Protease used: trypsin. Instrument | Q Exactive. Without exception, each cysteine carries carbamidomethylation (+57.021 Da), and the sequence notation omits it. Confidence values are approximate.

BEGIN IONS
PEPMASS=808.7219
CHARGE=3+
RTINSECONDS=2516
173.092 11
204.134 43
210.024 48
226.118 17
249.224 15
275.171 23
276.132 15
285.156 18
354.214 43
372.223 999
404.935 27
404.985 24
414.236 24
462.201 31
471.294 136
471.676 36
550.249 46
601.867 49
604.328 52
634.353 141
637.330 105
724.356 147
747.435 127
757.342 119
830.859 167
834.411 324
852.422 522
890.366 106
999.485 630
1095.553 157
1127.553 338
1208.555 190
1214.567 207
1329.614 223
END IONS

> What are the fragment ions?
204.13 y2
275.17 y3
372.22 y4
471.29 y5
634.35 y6
747.44 y7
1095.55 y11
173.09 b2
637.33 b6
724.36 b7
852.42 b8
999.49 b9
1127.55 b10
1214.57 b11
1329.61 b12
354.21 y4-H2O
834.41 b8-H2O
757.34 b15-NH3++
830.86 b16-NH3++
226.12 int PAG
276.13 int QF

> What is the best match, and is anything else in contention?
TAVDHLSQFQSDGGSM[Oxidation]LYVPAGK
Confidence: 99%
Not ruled out: none

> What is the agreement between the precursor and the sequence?
+0.5 ppm, based on a calculated m/z of 808.7215.

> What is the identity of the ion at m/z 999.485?
The signal at m/z 999.485 corresponds to b9, namely the first 9 residues (TAVDHLSQF), charge 1+.